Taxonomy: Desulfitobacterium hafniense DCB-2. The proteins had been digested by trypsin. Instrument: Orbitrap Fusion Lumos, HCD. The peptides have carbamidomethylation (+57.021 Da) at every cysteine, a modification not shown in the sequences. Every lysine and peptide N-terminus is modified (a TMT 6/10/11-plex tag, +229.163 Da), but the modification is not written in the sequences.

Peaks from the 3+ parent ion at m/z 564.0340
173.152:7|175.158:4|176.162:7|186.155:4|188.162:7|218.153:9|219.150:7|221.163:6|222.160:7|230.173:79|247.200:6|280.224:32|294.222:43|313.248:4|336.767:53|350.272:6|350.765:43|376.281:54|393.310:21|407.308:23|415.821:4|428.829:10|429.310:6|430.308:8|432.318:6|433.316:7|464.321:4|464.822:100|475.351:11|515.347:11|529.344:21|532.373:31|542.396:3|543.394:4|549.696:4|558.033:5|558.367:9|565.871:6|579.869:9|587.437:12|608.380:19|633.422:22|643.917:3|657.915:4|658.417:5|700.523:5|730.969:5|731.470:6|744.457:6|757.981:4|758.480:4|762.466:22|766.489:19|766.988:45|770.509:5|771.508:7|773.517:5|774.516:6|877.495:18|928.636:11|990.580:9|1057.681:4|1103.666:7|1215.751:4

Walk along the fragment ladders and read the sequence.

Neutral mass 1689.080 Da (precursor m/z 564.0340, 3+).

Reading the y ions from the C-terminus, with water plus a proton (19.018) as the start:
y1 376.281: +357.263 = K(+229.16)
y2 475.351: +99.070 = V
y3 532.373: +57.022 = G
y4 633.422: +101.049 = T
y5 762.466: +129.044 = E
y6 877.495: +115.029 = D
y7 990.580: +113.085 = L/I
y8 1103.666: +113.086 = L/I
The last y ion falls 586.42 short of MH+, which corresponds to K(+229.16) with the terminal +229.16

Reading from the N-terminal end, the b series starts at a proton (1.007):
b1 587.437: +586.430 = K(+229.16) with the terminal +229.16
b2 700.523: +113.086 = L/I
b4 928.636: +228.113 = a gap, perhaps D + L/I, or E + V, or M + P
b5 1057.681: +129.045 = E
b7 1215.751: +158.070 = a gap, perhaps A + S, or G + T
From the last b ion to the whole peptide (MH+, less water): 456.33 = a gap, perhaps K(+229.16) + V

Spectrum assigned to KIIDETGVK (calc. 1689.065 Da). Caveat: nothing in these steps tells L from I.

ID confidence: 99%
Fragment matches:
230.173  cleaved tag
294.222  b1^2+
350.765  b2^2+
376.281  y1
407.308  b3^2+
464.822  b4^2+
475.351  y2
515.347  y3-NH3
529.344  b5^2+
532.373  y3
558.033  parent-H2O^3+
558.367  parent-H2O^3+ iso1
579.869  b6^2+
587.437  b1
608.380  b7^2+
633.422  y4
657.915  b8^2+
658.417  b8^2+ iso1
700.523  b2
744.457  y5-H2O
762.466  y5
877.495  y6
928.636  b4
990.580  y7
1057.681  b5
1103.666  y8
1215.751  b7